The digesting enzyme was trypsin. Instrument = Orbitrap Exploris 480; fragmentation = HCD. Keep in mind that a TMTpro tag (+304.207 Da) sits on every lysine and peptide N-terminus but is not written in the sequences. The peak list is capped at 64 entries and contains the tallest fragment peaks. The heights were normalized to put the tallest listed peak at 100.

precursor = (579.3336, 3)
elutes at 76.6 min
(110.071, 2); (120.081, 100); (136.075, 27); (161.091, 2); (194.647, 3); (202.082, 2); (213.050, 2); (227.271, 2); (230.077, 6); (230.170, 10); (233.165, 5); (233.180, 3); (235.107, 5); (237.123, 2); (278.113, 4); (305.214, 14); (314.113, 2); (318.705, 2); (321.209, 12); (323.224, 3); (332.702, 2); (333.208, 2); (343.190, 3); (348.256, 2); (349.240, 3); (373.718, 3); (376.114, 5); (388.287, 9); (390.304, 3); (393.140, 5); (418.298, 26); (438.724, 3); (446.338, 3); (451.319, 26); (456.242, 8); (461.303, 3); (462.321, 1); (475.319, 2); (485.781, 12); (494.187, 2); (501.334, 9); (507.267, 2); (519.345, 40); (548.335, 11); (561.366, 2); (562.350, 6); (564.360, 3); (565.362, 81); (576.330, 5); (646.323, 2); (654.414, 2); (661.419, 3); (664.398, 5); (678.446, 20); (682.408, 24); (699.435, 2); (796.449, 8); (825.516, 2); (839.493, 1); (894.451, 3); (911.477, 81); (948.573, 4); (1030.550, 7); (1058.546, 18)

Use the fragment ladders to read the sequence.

From precursor m/z 579.3336 and charge 3+, the neutral mass comes to 1734.979 Da.

The y series goes from the C-terminus, and its starting value is water plus a proton (19.018):
y1 451.319: +432.301 = K(+304.21)
y2 565.362: +114.043 = N
y3 678.446: +113.084 = L/I
y4 825.516: +147.070 = F
Step from the last y ion to MH+: 910.47 = an unresolved gap

In the b series, reading runs from the N-terminus and begins at a proton (1.007):
b1 418.298: +417.291 = L/I with the terminal +304.21
b2 519.345: +101.047 = T
b3 682.408: +163.063 = Y
b4 796.449: +114.041 = N
b5 911.477: +115.028 = D
b6 1058.546: +147.069 = F
Between the last b ion and the whole peptide (MH+ - H2O): 659.43 = an unresolved gap

We match the spectrum to LTYNDFINK, calculated mass 1734.980 Da. These steps cannot tell L from I.

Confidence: confident, 99%
Annotated peaks: 451.319 y1; 565.362 y2; 678.446 y3; 825.516 y4; 418.298 b1; 519.345 b2; 682.408 b3; 796.449 b4; 911.477 b5; 1058.546 b6; 548.335 y2-NH3; 661.419 y3-NH3; 501.334 b2-H2O; 664.398 b3-H2O; 894.451 b5-NH3; 390.304 a1; 654.414 a3; 1030.550 a6; 202.082 int(ND-CO); 230.077 int(ND); 278.113 int(YN); 393.140 int(YND); 494.187 int(TYND); 120.081 immonium F; 136.075 immonium Y; 305.214 intact tag